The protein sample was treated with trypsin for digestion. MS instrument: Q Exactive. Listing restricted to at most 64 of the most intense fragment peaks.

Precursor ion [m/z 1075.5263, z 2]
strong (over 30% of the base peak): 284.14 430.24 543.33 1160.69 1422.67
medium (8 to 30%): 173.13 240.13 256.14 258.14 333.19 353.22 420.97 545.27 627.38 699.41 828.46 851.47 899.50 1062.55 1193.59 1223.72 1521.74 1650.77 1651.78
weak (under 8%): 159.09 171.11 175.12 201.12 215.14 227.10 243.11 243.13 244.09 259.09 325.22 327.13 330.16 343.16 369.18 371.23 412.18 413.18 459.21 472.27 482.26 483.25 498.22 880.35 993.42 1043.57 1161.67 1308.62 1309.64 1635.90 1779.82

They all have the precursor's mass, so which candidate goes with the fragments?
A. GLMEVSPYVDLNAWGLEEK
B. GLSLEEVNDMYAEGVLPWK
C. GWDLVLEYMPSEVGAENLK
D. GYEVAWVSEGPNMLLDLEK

The answer is GLSLEEVNDMYAEGVLPWK, option B. A count of matched b and y ions gives 1 for A, 16 for B, 0 for C and 0 for D.

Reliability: almost certain, 99%
Assignments: 333.19 [y(2)] | 430.24 [y(3)] | 543.33 [y(4)] | 699.41 [y(6)] | 828.46 [y(7)] | 899.50 [y(8)] | 1062.55 [y(9)] | 1193.59 [y(10)] | 1308.62 [y(11)] | 1422.67 [y(12)] | 1521.74 [y(13)] | 1650.77 [y(14)] | 1779.82 [y(15)] | 171.11 [b(2)] | 258.14 [b(3)] | 371.23 [b(4)] | 240.13 [b(3)-H2O] | 353.22 [b(4)-H2O] | 482.26 [b(5)-H2O] | 173.13 [internal LS-CO] | 201.12 [internal LS] | 215.14 [internal LE-CO] | 243.13 [internal LE] | 256.14 [internal PW-CO] | 259.09 [internal EE] | 284.14 [internal PW] | 330.16 [internal SLE] | 343.16 [internal EVN] | 459.21 [internal SLEE] | 159.09 [imm W] | 1651.78 [y(14) iso1]